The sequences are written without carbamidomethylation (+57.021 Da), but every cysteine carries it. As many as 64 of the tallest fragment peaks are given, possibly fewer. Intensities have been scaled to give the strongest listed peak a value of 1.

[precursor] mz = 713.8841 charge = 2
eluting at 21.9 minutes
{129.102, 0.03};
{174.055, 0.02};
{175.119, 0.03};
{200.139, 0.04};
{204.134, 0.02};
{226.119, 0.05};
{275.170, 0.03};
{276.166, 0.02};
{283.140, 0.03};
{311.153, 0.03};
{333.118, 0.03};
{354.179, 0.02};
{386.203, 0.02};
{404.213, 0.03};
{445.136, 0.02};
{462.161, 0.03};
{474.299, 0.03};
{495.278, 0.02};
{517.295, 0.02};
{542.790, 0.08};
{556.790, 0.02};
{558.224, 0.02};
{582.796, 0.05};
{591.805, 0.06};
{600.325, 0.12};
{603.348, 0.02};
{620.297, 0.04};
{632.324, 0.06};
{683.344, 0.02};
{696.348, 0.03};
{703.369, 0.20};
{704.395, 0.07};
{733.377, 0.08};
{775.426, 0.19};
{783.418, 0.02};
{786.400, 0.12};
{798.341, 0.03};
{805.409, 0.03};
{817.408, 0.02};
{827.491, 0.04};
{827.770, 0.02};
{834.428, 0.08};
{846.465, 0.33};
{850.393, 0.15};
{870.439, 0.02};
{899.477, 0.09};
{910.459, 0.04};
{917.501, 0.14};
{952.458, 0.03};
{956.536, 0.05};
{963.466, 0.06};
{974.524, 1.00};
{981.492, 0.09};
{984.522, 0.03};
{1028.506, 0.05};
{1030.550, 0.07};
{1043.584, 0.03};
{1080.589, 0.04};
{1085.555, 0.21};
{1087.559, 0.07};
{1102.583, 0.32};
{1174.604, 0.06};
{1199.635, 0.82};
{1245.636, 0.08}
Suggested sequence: NLPQGAAATESLVR
P(correct): 99%
Molecular formula: C60H103N19O21
Calculated mass: 1425.7576 Da
Mass error: -2.8 ppm
Intensity explained: 62%
Backbone bonds with an ion: 10 of 13
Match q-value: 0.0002
Marked peaks:
ion	m/z
y(1)	175.119
a(2)	200.139
PQ internal	226.119
PQG internal	283.140
PQGA internal	354.179
y(4)	474.299
y(11)-H2O^2	542.790
y(12)-NH3^2	591.805
y(12)^2	600.325
y(5)	603.348
y(6)	704.395
y(7)	775.426
y(8)	846.465
y(9)	917.501
y(10)	974.524
y(11)-NH3	1085.555
y(11)	1102.583
y(12)	1199.635

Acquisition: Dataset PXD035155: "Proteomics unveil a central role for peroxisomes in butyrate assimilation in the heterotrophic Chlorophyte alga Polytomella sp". In terms of species, the sample is from Polytomella sp. SAG 198.80. Recorded for this sample: strain: SAG 198.80; material: cells; medium: HAP medium with acetate (1 gC/L); time: exponential growth phase. The peptides result from digestion with trypsin. Spectrometer: Q Exactive HF.